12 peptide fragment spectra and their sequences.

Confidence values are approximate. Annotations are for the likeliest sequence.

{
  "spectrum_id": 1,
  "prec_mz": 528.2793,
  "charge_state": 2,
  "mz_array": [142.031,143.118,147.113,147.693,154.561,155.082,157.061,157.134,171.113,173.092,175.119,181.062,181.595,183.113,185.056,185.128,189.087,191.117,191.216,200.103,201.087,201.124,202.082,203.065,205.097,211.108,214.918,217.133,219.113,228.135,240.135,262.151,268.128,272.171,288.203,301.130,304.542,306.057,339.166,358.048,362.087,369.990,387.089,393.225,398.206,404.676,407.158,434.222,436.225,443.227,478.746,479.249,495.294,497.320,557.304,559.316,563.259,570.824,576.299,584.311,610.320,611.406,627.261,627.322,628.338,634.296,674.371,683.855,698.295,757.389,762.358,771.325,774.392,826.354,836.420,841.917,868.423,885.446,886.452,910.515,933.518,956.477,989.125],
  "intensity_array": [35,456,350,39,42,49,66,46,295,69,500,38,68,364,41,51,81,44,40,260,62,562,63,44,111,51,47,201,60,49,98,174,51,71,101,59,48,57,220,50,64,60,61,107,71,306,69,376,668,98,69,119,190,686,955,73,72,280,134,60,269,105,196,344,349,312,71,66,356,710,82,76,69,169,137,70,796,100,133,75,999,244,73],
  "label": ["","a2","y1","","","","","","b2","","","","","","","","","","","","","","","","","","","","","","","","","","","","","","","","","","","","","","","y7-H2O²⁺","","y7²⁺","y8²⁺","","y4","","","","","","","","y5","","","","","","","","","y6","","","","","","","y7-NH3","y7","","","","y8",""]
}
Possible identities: {"VAQFDYGKK": 0.99}
Chemical formula: C49H74N12O14
Explained intensity: 26%

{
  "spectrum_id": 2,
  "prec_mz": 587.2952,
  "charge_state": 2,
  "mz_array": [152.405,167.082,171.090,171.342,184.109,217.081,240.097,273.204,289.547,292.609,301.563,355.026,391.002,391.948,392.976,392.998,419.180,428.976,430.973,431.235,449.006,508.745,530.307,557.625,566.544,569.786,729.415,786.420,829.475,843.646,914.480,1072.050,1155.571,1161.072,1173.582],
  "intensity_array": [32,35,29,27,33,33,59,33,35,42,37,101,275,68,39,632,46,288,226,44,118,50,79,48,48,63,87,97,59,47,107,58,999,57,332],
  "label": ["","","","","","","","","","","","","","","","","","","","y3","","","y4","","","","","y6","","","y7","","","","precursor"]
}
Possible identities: {"QMQQQVQQR": 0.90}
Chemical formula: C46H80N18O16S
Explained intensity: 15%

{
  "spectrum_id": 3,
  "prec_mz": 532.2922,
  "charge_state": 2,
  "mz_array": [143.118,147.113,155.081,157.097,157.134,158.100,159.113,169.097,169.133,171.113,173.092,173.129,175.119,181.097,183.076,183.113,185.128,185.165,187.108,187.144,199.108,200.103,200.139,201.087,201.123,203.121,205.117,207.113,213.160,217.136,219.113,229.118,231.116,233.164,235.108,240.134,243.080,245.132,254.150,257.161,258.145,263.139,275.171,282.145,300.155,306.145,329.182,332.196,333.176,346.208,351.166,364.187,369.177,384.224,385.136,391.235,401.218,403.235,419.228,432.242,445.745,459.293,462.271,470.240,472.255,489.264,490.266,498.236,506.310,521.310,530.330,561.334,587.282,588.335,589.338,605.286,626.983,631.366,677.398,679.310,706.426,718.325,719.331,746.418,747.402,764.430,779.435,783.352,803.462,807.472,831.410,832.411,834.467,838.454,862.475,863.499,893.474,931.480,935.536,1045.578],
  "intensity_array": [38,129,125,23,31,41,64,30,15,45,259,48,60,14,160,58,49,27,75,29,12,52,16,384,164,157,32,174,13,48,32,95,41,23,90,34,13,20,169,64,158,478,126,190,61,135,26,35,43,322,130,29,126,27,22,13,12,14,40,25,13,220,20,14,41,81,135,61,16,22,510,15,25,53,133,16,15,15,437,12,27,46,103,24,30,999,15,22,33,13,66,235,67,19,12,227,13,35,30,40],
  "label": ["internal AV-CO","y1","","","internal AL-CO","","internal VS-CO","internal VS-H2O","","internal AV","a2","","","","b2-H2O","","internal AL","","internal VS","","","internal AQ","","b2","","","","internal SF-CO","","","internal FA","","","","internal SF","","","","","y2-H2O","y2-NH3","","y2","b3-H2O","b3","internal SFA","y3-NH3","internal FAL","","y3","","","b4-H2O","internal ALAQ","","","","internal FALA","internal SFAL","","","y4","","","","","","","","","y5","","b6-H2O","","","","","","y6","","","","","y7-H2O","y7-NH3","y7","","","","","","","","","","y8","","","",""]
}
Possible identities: {"EAVSFALAQK": 0.99}
Chemical formula: C48H78N12O15
Explained intensity: 61%

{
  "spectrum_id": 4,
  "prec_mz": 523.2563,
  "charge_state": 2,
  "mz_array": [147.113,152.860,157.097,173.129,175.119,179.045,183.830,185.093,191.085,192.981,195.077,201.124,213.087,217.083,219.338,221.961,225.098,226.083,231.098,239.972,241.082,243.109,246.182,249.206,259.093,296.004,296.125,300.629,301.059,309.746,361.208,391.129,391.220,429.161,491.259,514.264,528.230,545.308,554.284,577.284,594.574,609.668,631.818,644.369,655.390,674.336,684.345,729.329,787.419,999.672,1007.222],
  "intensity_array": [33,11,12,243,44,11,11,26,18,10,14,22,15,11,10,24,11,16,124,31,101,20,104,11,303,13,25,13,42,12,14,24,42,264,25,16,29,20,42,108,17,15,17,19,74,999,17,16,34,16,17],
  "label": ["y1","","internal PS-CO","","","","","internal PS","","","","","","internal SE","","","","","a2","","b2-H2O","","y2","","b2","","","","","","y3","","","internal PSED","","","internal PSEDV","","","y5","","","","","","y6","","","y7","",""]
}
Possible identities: {"EEIPSEDVK": 0.99}
Chemical formula: C44H72N10O19
Explained intensity: 68%

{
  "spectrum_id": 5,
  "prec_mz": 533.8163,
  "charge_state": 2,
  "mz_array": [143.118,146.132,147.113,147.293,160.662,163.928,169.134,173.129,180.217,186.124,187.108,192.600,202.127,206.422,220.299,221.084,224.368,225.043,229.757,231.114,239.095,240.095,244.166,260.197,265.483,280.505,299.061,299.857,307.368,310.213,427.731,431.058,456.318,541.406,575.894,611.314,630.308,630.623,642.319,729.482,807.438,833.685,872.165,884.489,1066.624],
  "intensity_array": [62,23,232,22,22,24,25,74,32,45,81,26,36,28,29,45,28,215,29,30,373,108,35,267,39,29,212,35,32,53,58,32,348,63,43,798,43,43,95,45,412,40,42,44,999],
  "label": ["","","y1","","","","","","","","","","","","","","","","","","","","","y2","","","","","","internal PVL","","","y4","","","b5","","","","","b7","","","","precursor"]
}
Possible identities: {"LRPEDPVLK": 0.90}
Chemical formula: C48H83N13O14
Explained intensity: 58%

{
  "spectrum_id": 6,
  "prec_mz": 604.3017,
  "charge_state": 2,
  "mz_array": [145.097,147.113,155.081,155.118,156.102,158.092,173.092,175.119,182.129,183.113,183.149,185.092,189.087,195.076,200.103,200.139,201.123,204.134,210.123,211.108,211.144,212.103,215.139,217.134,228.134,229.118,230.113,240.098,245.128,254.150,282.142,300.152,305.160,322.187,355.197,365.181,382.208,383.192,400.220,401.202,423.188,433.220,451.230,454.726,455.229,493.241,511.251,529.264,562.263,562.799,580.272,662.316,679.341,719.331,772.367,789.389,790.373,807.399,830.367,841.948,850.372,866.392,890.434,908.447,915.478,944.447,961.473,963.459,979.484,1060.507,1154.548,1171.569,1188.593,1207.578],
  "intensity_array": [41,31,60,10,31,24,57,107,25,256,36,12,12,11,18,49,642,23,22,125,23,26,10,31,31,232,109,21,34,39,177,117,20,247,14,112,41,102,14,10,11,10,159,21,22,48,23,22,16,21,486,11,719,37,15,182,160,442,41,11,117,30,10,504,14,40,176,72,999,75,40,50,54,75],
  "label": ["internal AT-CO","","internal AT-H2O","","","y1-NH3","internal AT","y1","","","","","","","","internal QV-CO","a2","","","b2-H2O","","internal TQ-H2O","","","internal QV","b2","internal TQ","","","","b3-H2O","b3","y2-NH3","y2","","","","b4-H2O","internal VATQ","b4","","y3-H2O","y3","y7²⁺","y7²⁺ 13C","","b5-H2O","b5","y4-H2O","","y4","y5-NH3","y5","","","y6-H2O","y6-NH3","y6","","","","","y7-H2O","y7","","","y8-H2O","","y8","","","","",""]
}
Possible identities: {"EVATQVEEFR": 0.99}
Chemical formula: C52H82N14O19
Explained intensity: 80%

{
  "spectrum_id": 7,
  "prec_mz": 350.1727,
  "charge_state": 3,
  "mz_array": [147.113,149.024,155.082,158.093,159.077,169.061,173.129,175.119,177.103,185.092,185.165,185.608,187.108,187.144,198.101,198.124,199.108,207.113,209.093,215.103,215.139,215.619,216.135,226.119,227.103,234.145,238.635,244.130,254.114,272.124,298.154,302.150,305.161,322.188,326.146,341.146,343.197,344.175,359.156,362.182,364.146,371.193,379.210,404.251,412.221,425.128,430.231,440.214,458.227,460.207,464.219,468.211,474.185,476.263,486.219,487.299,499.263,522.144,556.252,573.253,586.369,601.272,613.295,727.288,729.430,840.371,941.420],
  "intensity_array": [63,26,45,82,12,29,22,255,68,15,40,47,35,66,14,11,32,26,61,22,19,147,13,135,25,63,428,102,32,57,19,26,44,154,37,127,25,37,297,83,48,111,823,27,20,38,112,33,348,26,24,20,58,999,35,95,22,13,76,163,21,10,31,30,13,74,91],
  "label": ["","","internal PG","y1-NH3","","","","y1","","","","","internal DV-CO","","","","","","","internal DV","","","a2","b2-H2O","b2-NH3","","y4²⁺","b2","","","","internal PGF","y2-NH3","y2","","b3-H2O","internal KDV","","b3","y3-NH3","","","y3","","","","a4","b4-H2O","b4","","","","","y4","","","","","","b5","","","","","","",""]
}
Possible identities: {"DKDVDPGFR": 0.99}
Chemical formula: C45H69N13O16
Explained intensity: 71%

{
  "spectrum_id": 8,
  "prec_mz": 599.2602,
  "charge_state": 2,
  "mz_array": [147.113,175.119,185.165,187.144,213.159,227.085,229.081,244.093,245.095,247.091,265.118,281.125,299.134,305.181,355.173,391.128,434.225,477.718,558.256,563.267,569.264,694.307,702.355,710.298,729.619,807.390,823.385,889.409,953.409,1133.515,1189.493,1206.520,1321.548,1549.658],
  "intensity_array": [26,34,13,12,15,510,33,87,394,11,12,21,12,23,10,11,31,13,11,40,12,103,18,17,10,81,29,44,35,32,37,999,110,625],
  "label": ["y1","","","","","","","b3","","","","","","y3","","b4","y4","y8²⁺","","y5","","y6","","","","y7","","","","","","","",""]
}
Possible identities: {"GDAM[Oxidation]IMEETGK": 0.90}
Chemical formula: C47H80N12O20S2
Explained intensity: 12%

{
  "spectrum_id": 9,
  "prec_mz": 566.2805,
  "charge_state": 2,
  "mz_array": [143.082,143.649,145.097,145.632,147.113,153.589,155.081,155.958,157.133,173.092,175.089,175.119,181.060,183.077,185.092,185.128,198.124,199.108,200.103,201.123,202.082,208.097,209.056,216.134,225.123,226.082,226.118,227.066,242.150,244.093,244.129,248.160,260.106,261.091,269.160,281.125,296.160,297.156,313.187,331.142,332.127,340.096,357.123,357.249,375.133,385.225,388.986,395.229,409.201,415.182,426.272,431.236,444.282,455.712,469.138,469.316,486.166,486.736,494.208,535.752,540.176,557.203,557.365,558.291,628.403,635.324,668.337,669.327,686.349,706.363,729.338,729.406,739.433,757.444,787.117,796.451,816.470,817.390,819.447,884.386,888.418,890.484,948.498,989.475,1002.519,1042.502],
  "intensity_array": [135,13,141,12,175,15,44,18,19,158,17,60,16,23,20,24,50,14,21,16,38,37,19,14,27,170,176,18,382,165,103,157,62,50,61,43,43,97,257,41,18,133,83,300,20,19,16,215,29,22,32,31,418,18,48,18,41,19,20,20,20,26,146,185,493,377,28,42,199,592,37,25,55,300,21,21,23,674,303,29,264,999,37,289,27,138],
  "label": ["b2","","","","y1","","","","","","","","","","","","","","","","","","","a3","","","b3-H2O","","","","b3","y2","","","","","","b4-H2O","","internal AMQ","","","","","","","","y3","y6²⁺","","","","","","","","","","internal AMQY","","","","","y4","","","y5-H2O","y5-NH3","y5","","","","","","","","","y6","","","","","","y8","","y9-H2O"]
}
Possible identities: {"AATAMQYFTK": 0.99}
Chemical formula: C51H78N12O15S
Explained intensity: 28%

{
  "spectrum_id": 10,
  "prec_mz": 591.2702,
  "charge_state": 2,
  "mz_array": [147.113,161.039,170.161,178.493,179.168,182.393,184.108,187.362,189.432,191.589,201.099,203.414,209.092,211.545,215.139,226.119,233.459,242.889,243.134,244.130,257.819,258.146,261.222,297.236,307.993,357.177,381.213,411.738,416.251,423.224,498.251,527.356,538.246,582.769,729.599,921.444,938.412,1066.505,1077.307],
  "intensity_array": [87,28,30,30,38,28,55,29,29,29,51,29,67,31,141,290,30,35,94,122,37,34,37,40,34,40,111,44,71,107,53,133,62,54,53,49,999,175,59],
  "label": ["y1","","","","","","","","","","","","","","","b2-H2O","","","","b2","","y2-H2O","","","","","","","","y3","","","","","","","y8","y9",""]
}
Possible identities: {"DKADDDVFEK": 0.90}
Chemical formula: C50H76N12O21
Explained intensity: 52%

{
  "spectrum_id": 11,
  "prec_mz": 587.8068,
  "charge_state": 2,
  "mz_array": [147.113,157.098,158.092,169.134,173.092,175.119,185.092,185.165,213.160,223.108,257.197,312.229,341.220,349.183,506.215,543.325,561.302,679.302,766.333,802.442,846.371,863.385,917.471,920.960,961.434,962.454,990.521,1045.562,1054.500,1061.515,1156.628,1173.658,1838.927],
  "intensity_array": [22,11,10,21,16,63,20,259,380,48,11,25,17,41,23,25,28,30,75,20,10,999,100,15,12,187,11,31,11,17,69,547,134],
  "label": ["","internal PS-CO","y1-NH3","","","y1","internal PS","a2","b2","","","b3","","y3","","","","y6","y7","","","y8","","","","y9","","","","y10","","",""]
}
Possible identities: {"IVVPSSQDSSR": 0.99}
Chemical formula: C48H83N15O19
Explained intensity: 64%

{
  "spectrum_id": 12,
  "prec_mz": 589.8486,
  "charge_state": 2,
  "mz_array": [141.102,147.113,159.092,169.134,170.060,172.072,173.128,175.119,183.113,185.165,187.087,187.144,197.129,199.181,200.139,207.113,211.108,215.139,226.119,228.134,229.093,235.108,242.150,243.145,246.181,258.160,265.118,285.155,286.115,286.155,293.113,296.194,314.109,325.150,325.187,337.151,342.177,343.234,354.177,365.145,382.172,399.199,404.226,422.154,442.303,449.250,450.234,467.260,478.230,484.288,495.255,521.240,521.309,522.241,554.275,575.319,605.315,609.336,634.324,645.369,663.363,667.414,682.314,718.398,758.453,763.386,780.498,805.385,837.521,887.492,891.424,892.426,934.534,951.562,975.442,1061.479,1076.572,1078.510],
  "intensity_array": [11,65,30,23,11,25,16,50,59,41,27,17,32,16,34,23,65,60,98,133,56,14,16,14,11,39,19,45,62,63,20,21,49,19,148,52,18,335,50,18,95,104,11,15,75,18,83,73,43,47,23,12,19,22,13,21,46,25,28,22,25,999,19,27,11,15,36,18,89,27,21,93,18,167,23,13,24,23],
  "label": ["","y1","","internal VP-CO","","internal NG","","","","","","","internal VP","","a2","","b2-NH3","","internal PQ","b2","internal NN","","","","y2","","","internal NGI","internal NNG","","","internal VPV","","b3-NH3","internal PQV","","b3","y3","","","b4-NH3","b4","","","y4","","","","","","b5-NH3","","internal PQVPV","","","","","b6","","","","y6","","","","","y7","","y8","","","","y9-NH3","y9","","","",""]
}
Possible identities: {"LNNGIPQVPVK": 0.99}
Chemical formula: C53H91N15O15
Explained intensity: 65%

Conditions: Source organism: Mus musculus. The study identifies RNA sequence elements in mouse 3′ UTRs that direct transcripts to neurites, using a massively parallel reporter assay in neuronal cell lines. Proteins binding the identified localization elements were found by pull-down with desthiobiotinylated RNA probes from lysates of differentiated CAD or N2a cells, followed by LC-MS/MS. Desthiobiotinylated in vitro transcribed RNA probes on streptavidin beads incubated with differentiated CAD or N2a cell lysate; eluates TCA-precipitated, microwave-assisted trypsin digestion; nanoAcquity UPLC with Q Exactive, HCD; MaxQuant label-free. Protease: trypsin. Analysis was carried out on Q Exactive HF. The peak lists were processed by MaxQuant, which moves fragments of known charge to their 1+ m/z.